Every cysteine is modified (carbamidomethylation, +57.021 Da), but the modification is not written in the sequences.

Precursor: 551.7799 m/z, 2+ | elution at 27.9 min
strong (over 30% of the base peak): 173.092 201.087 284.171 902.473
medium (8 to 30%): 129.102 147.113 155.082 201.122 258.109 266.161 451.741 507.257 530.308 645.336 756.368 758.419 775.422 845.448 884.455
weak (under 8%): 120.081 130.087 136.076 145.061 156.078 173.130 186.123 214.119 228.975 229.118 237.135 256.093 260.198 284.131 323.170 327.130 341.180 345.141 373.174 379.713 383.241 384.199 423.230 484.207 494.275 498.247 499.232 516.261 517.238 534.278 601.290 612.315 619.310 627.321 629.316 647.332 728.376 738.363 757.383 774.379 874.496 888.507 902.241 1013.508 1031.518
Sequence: AEGSLDFVHK
Estimated confidence: very high
Modified residues: none
Molecular formula: C49H75N13O16
Calculated monoisotopic mass: 1101.5455 Da
Observed mass: 1101.545 Da
Order not fixed by the main ion series: none
Peaks accounted for:
mz,ion
120.081,immonium F
129.102,y1-H2O+
130.087,y1-NH3+
145.061,int. GS
147.113,y1+
173.092,a2+
173.130,int. SL-CO
201.087,b2+
201.122,int. SL
229.118,int. LD
237.135,int. VH
258.109,b3+
266.161,y2-H2O+
284.171,y2+
323.170,y5++
327.130,b4-H2O+
345.141,b4+
373.174,int. GSLD
379.713,y6++
383.241,y3+
423.230,y7++
451.741,y8++
499.232,int. DFVH
507.257,y9-H2O++
516.261,y9++
530.308,y4+
627.321,y5-H2O+
645.336,y5+
758.419,y6+
845.448,y7+
884.455,y8-H2O+
902.473,y8+
1013.508,y9-H2O+
1031.518,y9+

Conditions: Recorded for this sample: organism: Metallosphaera javensis and Candidatus Micrarchaeota ARM-1; material: whole cells; treatment: co-culture with symbiont ARM-1. Peptides were produced with trypsin as the protease. Run on Orbitrap Exploris 480, fragmented with HCD.